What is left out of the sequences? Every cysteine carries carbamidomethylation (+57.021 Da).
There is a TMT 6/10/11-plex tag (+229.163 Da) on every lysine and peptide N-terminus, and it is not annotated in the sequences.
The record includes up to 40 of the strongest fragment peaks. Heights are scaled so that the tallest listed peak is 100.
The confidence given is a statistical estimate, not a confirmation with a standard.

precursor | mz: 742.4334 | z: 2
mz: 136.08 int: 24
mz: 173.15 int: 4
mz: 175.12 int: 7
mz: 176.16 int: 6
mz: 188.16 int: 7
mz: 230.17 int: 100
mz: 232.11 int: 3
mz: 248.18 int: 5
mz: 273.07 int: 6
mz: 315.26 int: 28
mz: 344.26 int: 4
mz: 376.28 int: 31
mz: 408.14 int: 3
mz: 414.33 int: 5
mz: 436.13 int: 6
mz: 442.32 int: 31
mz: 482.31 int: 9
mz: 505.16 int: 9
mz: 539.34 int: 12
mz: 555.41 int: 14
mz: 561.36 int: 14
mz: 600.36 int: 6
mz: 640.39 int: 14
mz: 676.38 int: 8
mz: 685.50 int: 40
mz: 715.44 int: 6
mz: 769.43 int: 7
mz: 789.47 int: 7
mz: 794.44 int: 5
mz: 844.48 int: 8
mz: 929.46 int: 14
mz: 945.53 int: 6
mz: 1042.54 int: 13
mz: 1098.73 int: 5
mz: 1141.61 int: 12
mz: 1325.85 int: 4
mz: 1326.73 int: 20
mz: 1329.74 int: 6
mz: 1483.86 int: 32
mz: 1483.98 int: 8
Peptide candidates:
1. LVLCETYK (confidence 99%)
PTMs: only the fixed ones
Theoretical neutral mass: 1482.8522 Da
Precursor error: +0.0 ppm
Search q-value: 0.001
Neutral mass: 1482.852 Da
Order not fixed by the main ion series: none
Identified fragments:
whole tag 230.17
precursor 1483.86
b2 442.32
y1 376.28
a1 315.26
immonium Y 136.08
y3 640.39
b3 555.41
y5 929.46
y6 1042.54
y7 1141.61
y2 539.34
b5 844.48
y4 769.43
b4 715.44
b6 945.53
a2 414.33

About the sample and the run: The sample: organism: Eulimnogammarus cyaneus; material: whole body; mixed conditions: heat shock (24.6 °C, 24 h), control 6 °C before and after exposition, pooled reference. The peptides result from digestion with trypsin. MS instrument: Q Exactive. Where isotope peaks gave a fragment's charge, it was converted to its singly charged m/z.